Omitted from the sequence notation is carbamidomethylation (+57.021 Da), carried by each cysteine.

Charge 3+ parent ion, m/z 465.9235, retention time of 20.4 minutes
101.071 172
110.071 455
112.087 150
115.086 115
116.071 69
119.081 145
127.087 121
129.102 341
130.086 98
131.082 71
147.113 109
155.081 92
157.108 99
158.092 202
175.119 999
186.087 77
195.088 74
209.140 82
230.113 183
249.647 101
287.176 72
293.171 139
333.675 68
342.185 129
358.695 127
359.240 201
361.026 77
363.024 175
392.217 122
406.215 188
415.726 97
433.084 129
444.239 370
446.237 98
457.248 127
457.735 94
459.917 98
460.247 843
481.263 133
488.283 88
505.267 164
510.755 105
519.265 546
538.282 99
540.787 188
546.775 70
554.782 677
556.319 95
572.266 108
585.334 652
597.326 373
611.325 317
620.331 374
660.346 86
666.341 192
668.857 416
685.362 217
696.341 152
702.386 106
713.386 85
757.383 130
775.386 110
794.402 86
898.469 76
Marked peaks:
175.12: y_1 +R
359.24: y_3 +AI
488.28: y_4 +E
585.33: y_5 +P
293.17: y_5^2
713.39: y_6 +Q
898.47: y_8 +GQ
620.33: y_12^2
342.19: b_4
249.65: b_5^2 +R
406.22: b_8^2 +GQQ
519.27: b_10^2 +PE
554.78: b_11^2 +A
611.33: b_12^2 +I
157.11: y_1-18
158.09: y_1-17
481.26: b_5-17
538.28: b_6-17
666.34: b_7-17
333.68: b_7-17^2
794.40: b_8-17
510.76: b_10-17^2
459.92: prec-18^3
460.25: prec-17^3
186.09: int(GQ)
101.07: imm(Q)
112.09: imm(R-17)
Top candidate: RGGARGQQPEAIR
Probability correct: 0.99
Theoretical neutral mass: 1394.7491 Da | Precursor mass error: -0.3 ppm | Cleavages seen: 9 of 12 | Protein: EH domain-containing protein 2 (EHD2, Q9NZN4) | Protein positions: 7-19 | Neutral mass: 1394.749 Da

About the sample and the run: Source organism: Homo sapiens. Conditions of this sample: material: healthy skin; clinical group: healthy volunteer. Digestion was done with trypsin. Instrument: Q Exactive, HCD.